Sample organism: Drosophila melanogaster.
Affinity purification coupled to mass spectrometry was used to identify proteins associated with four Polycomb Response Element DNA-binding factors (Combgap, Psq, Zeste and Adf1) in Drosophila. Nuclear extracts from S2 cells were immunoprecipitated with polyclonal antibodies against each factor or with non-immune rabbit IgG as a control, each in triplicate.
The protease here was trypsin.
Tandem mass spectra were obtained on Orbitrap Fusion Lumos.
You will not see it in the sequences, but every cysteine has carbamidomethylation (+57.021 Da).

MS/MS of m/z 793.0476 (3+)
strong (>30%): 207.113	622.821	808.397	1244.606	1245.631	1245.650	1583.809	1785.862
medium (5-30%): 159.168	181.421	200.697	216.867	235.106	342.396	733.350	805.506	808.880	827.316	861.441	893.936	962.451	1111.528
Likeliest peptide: AYNQDGLELEPNATGSSETKPR, probability 0.60
Precursor neutral mass: 2376.121 Da
What each peak is: y12 = 1244.606 | y12^2+ = 622.821 | y15^2+ = 808.397 | a2 = 207.113 | y8 = 861.441 | b2 = 235.106